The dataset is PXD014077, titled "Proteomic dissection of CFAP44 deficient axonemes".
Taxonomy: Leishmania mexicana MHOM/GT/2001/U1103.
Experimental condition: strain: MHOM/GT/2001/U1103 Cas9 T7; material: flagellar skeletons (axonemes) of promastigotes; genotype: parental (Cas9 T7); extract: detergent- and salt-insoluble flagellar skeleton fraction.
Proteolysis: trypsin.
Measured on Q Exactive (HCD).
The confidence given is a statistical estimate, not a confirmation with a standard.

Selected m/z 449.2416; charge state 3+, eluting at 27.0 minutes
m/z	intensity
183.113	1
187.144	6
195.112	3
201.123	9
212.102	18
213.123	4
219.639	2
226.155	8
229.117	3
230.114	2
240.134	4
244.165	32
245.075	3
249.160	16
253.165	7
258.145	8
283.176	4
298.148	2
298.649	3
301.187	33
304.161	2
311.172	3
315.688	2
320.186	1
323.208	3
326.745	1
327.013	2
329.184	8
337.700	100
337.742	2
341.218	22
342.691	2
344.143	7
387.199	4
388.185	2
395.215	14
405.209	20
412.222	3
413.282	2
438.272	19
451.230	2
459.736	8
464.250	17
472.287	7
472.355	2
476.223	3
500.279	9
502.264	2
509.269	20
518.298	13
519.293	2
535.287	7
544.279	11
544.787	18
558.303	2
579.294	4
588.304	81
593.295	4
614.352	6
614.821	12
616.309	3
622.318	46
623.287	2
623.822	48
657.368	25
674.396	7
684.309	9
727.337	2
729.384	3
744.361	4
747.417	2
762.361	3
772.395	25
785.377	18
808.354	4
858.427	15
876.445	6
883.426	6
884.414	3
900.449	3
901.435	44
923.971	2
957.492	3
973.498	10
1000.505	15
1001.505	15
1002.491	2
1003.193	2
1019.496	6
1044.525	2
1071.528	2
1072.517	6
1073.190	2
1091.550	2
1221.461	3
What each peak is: 201.123 [int VE-CO], 212.102 [int ASA-H2O], 229.117 [int VE], 230.114 [int ASA], 240.134 [b3-H2O], 245.075 [int ED], 258.145 [b3], 301.187 [a4], 304.161 [y2], 311.172 [b4-H2O], 329.184 [b4], 337.700 [y5²⁺], 344.143 [int VED], 387.199 [y3-H2O], 388.185 [y3-NH3], 395.215 [y6²⁺], 405.209 [y3], 459.736 [y7²⁺], 500.279 [int LRTE], 509.269 [y8²⁺], 544.279 [y4-NH3], 544.787 [y9²⁺], 579.294 [y10-H2O²⁺], 588.304 [y10²⁺], 614.821 [y11-H2O²⁺], 623.822 [y11²⁺], 657.368 [y5-NH3], 674.396 [y5], 772.395 [y6-NH3], 900.449 [y7-H2O], 901.435 [y7-NH3], 1000.505 [y8-NH3], 1001.505 [y8-NH3 13C]
Shortlist:
1) VASAVEDLRTER [very strong]
PTMs: none | Chemical formula: C55H96N18O21 | Theoretical neutral mass: 1344.6997 Da | Neutral mass: 1344.703 Da